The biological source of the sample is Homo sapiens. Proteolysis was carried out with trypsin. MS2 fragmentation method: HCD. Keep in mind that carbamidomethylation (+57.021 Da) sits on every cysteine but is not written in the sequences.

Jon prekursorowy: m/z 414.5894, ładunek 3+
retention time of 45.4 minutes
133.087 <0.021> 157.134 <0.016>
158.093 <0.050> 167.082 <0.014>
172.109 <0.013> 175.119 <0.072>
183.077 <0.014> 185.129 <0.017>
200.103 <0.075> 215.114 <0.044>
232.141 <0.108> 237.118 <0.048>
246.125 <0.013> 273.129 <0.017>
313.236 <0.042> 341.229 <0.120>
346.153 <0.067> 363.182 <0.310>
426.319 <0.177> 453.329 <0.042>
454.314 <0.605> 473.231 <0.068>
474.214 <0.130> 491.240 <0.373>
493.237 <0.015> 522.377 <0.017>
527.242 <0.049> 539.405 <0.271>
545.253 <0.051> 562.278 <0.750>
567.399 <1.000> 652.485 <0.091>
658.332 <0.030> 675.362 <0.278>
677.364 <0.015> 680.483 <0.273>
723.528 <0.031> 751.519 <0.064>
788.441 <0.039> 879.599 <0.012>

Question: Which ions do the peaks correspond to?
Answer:
175.12  y1
232.14  y2
363.18  y3
491.24  y4
246.13  y4++
562.28  y5
675.36  y6
788.44  y7
341.23  b3
454.31  b4
567.40  b5
680.48  b6
751.52  b7
158.09  y1-NH3
215.11  y2-NH3
346.15  y3-NH3
473.23  y4-H2O
474.21  y4-NH3
545.25  y5-NH3
273.13  y5-NH3++
658.33  y6-NH3
313.24  a3
426.32  a4
539.41  a5
652.49  a6
723.53  a7
157.13  internal AL-CO
172.11  internal AQ-CO
185.13  internal AL
200.10  internal AQ

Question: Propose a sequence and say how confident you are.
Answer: RALILLAQMGR (0.99)

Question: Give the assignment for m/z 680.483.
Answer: m/z 680.483 is labelled b6, which refers to the first 6 residues (RALILL), charge 1+.